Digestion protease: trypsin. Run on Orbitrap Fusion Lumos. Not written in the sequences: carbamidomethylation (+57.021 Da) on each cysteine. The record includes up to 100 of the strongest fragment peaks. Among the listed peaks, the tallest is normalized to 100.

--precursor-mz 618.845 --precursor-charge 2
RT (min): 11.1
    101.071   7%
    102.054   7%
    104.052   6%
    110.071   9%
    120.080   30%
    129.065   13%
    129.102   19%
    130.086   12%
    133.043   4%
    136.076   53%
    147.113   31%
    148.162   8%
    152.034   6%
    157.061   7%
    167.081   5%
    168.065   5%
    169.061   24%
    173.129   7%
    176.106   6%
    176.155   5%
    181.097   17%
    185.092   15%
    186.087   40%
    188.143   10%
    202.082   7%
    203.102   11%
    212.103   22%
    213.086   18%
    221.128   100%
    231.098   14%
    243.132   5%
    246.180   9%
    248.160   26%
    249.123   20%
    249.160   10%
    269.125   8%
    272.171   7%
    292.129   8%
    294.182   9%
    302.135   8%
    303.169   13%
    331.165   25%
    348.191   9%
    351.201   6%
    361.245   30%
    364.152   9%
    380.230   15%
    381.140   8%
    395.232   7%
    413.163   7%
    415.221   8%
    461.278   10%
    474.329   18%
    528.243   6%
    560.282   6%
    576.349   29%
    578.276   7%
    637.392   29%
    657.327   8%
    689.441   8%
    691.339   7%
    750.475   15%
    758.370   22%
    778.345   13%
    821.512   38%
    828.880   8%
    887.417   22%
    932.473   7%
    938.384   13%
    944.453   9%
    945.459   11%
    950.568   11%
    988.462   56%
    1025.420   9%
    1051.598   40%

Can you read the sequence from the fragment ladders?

The precursor's neutral mass is 1235.675 Da, given m/z 618.845 and charge 2+.

We read the y series from the C-terminus, starting from water plus a proton (19.018):
y1 147.113: +128.095 = K
y2 248.160: +101.047 = T
y3 361.245: +113.085 = L/I
y4 474.329: +113.084 = L/I
y5 637.392: +163.063 = Y
y6 750.475: +113.083 = L/I
y7 821.512: +71.037 = A
y9 1051.598: +230.086 = a mass that would fit E + T
Remaining mass between the last y ion and MH+: 185.08 = a mass that would fit A + N, or G + Q

Sequence with mass gaps: (185.08 Da)(230.086 Da)ALYLLTK. L = Leu or Ile.

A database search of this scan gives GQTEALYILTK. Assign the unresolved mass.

185.08 Da is GQ, whose residues add up to 185.080.
230.086 Da is TE, whose residues add up to 230.090.
Its calculated mass is 1235.676 Da, and the precursor gives 1235.675.

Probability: 99%
Peak assignments: {"147.113": "y1", "248.160": "y2", "361.245": "y3", "474.329": "y4", "637.392": "y5", "750.475": "y6", "821.512": "y7", "1051.598": "y9", "186.087": "b2", "129.102": "y1-H2O", "130.086": "y1-NH3", "169.061": "b2-NH3", "269.125": "b3-H2O", "302.135": "TEA internal", "348.191": "ALY internal", "415.221": "TEAL internal", "461.278": "ALYI internal", "101.071": "Q immonium", "102.054": "E immonium", "136.076": "Y immonium"}